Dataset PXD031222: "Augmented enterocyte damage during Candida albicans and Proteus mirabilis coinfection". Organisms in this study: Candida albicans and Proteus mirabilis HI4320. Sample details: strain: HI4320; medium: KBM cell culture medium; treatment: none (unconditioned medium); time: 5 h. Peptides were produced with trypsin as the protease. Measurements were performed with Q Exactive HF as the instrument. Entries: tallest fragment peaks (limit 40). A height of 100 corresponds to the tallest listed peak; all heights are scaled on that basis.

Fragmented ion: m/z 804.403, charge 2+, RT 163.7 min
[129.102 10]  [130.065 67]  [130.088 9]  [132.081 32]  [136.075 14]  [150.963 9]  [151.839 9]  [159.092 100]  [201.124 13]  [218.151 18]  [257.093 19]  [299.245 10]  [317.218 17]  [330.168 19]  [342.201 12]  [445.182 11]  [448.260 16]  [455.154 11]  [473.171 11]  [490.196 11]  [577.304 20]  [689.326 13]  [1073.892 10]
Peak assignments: {"129.10": "y1-H2O+", "130.09": "y1-NH3+", "159.09": "Imm-W", "201.12": "y2-NH3+", "218.15": "y2+", "317.22": "y3+", "330.17": "internal-TDI", "342.20": "internal-LVE", "448.26": "y4+", "490.20": "b4+", "577.30": "y5+"}
Sequence: WSTDIDTLVEMVAK (prob. 0.90)
Chemical formula: C71H114N16O24S | Theoretical neutral mass: 1606.7913 Da | Bonds covered: 5 of 13 | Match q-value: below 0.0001 | From protein: UDP-N-acetylmuramate--L-alanyl-gamma-D-glutamyl-meso-2,6-diaminoheptandioate ligase (mpl, B4F299) | Location: 409-422 | Taxon: Proteus mirabilis | Stretches of unproven order: W1-D4, I5-V9, A13-K14